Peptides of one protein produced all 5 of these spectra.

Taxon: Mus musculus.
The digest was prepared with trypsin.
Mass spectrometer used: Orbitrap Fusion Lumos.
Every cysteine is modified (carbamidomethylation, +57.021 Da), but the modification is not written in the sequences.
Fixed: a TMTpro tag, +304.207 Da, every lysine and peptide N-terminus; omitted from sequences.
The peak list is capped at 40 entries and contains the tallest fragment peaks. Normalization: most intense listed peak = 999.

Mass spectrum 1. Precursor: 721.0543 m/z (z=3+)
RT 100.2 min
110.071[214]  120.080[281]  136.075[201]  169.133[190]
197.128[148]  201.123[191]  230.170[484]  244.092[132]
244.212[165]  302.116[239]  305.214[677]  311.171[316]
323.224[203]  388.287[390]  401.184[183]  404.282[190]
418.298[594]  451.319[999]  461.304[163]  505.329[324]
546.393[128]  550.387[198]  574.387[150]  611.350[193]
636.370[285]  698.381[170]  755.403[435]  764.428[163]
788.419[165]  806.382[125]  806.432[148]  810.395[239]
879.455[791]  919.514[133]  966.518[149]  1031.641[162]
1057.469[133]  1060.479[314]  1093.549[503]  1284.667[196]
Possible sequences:
* ISMQDVDLSLGSCK [99%]
Fragment annotation:
451.319	y1
879.455	b5
305.214	intact tag
418.298	b1
1093.549	b7
755.403	y4
505.329	b2
636.370	b3
611.350	y2
201.123	int(LS)
698.381	y3
764.428	b4
244.092	int(QD)

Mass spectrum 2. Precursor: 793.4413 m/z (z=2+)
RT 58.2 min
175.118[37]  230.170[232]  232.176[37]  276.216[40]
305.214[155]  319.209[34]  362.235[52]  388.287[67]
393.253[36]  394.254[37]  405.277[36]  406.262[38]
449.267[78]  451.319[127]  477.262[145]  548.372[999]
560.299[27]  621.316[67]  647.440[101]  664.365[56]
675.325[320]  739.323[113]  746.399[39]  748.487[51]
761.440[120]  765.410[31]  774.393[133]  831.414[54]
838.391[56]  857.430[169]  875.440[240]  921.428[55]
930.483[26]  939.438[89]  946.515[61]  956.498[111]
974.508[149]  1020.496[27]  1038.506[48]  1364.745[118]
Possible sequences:
* GDM[Oxidation]DVTVPK [99%]
Fragment annotation:
548.372	y2
675.325	b4-CH4SO
875.440	b6-CH4SO
305.214	intact tag
974.508	b7-CH4SO
477.262	b2
774.393	b5-CH4SO
451.319	y1
761.440	prec-CH4SO++
739.323	b4
647.440	y3
939.438	b6
449.267	a2
838.391	b5
921.428	b6-H2O
362.235	b1
748.487	y4
1038.506	b7
560.299	b3-CH4SO
1020.496	b7-H2O

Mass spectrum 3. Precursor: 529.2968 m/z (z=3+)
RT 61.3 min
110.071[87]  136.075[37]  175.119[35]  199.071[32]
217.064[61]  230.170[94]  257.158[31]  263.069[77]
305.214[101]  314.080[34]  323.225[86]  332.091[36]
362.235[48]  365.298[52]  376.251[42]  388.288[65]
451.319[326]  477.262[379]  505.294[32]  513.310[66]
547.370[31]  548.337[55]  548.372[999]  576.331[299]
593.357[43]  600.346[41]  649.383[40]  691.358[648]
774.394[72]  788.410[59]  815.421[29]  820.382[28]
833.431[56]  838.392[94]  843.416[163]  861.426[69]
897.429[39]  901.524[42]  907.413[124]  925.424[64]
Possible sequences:
* GDVDM[Oxidation]SLPK [99%]
Fragment annotation:
548.372	y2
691.358	b4
477.262	b2
451.319	y1
576.331	b3
907.413	b6-H2O
305.214	intact tag
838.392	b5
263.069	int(DM[Oxidation])
774.394	b5-CH4SO
861.426	b6-CH4SO
925.424	b6
548.337	a3
362.235	b1
897.429	a6
820.382	b5-H2O

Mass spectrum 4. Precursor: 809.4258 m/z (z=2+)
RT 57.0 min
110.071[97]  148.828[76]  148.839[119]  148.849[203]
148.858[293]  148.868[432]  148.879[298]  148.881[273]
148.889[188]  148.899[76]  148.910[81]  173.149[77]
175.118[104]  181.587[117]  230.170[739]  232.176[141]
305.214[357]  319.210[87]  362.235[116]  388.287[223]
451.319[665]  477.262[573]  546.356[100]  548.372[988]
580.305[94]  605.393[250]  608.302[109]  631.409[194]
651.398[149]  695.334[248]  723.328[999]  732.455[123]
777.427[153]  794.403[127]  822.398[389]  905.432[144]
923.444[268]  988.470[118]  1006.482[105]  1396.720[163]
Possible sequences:
* GDMDVTM[Oxidation]PK [99%]
Fragment annotation:
723.328	b4
548.372	y2
451.319	y1
477.262	b2
822.398	b5
305.214	intact tag
923.444	b6
695.334	a4
631.409	y3-CH4SO
777.427	prec-CH4SO++
905.432	b6-H2O
794.403	a5
732.455	y4-CH4SO
362.235	b1
608.302	b3
1006.482	b7-CH4SO
580.305	a3

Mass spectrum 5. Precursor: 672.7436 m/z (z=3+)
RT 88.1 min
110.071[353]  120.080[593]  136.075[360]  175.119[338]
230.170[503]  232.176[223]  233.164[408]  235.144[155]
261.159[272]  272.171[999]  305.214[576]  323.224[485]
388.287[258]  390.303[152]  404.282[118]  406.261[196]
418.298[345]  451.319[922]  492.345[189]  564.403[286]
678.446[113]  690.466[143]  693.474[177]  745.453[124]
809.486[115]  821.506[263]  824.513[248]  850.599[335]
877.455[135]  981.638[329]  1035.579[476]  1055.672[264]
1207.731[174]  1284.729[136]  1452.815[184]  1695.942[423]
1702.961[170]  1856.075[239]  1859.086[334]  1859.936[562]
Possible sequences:
* LKMPEMNIK [99%]
Fragment annotation:
451.319	y1
305.214	intact tag
1035.579	y6
418.298	b1
850.599	b2
981.638	b3
564.403	y2
1452.815	b7
1207.731	b5
390.303	a1
809.486	y4
678.446	y3

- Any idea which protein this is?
  AHNAK nucleoprotein (Ahnak, E9Q616).